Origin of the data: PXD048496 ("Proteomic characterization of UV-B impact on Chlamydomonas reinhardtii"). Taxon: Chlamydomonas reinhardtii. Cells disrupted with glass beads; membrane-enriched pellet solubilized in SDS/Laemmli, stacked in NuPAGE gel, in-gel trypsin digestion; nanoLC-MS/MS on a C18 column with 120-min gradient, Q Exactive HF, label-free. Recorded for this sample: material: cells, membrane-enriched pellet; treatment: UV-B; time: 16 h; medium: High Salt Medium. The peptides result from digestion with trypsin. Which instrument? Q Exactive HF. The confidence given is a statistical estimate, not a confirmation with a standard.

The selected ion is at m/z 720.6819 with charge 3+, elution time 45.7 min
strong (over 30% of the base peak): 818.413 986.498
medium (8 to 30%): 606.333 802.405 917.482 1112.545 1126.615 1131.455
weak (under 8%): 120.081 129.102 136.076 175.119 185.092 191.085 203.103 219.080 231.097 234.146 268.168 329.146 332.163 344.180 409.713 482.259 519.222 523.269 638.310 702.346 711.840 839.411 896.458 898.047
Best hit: M(ox)AIWGNHSTTQVPDFVNAR
ID confidence: very likely, 90%
Monoisotopic mass: 2159.0218 Da
Precursor mass error: +0.9 ppm
Intensity explained: 49%
Bonds covered: 7 of 18
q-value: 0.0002
Order taken from the database: M1-A2, W4-T10, P13-D14, F15-A18
Peak labels: {"120.081": "imm F", "175.119": "y1+", "185.092": "int. TT-H2O", "191.085": "a2+", "203.103": "int. TT", "219.080": "b2+", "332.163": "b3+", "409.713": "y7++", "523.269": "y9++", "606.333": "y5+", "818.413": "y7+", "917.482": "y8+"}